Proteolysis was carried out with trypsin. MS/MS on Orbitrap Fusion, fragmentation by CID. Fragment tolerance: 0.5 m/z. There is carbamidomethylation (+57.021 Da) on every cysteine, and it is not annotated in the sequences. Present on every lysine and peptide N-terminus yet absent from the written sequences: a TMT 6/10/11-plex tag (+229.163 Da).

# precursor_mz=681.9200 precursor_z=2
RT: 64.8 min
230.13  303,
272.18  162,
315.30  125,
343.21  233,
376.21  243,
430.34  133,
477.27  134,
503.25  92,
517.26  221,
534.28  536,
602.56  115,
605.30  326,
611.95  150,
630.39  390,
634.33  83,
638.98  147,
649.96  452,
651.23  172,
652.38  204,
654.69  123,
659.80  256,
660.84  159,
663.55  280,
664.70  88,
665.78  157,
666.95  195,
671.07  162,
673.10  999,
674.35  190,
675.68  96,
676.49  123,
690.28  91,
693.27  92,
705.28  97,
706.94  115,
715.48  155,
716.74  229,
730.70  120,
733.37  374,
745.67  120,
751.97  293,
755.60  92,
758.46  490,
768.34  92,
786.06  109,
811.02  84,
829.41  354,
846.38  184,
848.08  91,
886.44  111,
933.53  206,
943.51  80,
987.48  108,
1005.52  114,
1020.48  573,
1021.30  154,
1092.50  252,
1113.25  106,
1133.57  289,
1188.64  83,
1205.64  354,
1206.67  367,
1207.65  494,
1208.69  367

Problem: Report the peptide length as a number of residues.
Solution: 9 amino acid residues.

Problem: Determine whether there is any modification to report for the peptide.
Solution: Nope.

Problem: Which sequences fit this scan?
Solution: LSSLQAGTK (0.99)

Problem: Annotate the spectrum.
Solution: a1 at 315.30; b1 at 343.21; y1 at 376.21; b2 at 430.34; y2 at 477.27; b3 at 517.26; y3 at 534.28; y4 at 605.30; b4 at 630.39; parent-18^2 at 673.10; y5 at 733.37; b5 at 758.46; b6 at 829.41; y6 at 846.38; b7 at 886.44; y7 at 933.53; b8 at 987.48; y8 at 1020.48; y8 isotope at 1021.30